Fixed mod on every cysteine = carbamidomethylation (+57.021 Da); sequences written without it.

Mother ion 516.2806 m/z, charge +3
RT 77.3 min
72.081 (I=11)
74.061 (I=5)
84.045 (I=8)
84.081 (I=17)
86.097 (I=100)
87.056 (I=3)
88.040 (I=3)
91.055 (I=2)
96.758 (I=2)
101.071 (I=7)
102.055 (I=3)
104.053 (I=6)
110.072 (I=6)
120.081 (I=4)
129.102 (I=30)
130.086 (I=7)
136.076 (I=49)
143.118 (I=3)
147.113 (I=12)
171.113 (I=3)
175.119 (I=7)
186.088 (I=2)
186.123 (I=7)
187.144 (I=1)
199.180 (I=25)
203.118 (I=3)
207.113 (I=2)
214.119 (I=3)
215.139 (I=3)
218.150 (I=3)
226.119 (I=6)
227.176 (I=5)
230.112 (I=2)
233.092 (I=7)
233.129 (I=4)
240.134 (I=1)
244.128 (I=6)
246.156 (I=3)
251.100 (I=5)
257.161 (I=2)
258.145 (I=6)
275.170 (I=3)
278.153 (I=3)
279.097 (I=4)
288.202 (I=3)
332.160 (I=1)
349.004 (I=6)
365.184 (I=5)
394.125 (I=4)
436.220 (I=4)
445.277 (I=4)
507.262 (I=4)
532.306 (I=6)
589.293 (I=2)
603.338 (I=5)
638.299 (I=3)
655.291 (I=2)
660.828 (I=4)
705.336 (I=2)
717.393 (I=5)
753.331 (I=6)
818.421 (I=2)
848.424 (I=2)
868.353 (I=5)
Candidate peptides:
- IIDKTQMNASGLQK (0.99)
Molecular formula: C65H115N19O22S | Precursor error: +1.0 ppm | Explained intensity: 60% | Bond coverage: 8 of 13 | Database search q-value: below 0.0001
Peaks accounted for: 74.061: y1++, 84.045: imm. Q-NH3, 84.081: imm. K-NH3, 86.097: imm. L/I, 87.056: imm. N, 88.040: imm. D, 101.071: imm. Q, 104.053: imm. M, 129.102: y1-H2O, 130.086: y1-NH3, 143.118: int(GL-CO), 147.113: y1, 171.113: int(GL), 186.088: int(NA), 199.180: a2, 227.176: b2, 230.112: int(TQ), 244.128: int(DK), 257.161: y2-H2O, 258.145: y2-NH3, 275.170: y2, 445.277: y4, 532.306: y5, 603.338: y6, 660.828: y12++, 717.393: y7, 848.424: y8

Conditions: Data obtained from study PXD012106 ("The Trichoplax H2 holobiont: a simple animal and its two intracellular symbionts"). The biological source of the sample is Trichoplax sp. H2. The sample: material: whole animals. Proteins were proteolysed with trypsin. Mass spectrometer Q Exactive, fragmentation HCD.